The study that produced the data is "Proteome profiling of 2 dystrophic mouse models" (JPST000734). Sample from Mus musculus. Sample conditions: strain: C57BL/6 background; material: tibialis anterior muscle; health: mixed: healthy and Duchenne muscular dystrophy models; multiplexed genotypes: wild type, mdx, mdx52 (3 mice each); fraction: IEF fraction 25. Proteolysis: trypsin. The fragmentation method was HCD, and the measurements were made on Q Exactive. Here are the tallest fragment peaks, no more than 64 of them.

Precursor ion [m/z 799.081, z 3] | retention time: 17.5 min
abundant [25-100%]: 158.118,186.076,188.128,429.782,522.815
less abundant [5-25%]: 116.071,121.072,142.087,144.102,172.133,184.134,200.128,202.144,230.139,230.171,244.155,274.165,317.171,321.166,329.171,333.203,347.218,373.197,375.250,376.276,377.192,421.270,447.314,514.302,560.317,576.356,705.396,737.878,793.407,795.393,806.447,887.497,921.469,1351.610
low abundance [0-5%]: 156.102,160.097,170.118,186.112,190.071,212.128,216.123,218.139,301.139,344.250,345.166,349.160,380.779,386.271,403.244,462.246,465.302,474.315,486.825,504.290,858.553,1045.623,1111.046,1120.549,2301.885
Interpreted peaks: [(376.276, "y1 +K[TMT6plex]"), (447.314, "y2 +A"), (576.356, "y3 +E"), (705.396, "y4 +E"), (806.447, "y5 +T"), (921.469, "y6 +D"), (1351.610, "y10"), (386.271, "b1 +[TMT6plex]-R"), (858.553, "b3 +K[TMT6plex]D"), (429.782, "b3²⁺"), (465.302, "b4²⁺ +A"), (522.815, "b5²⁺ +D"), (737.878, "b9²⁺"), (795.393, "b10²⁺ +D"), (421.270, "b3-NH3²⁺"), (514.302, "b5-NH3²⁺"), (793.407, "p-NH3³⁺"), (230.171, "intact tag")]
Shortlist:
#1 [TMT6plex]-RK[TMT6plex]DADGEEDDTEEAK[TMT6plex] (confidence 0.99)
Modified residues: a TMT 6/10/11-plex tag on the N-terminus, a TMT 6/10/11-plex tag on K2 and a TMT 6/10/11-plex tag on K15 | Chemical formula: C90[13C]12H166N23[15N]3O39 | Theoretical neutral mass: 2394.2119 Da | Bond coverage: 10 of 14 | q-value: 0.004 | Taxon: Mus musculus | Neutral mass: 2394.221 Da | Residues whose order the peaks leave open: K2-D3, G6-D9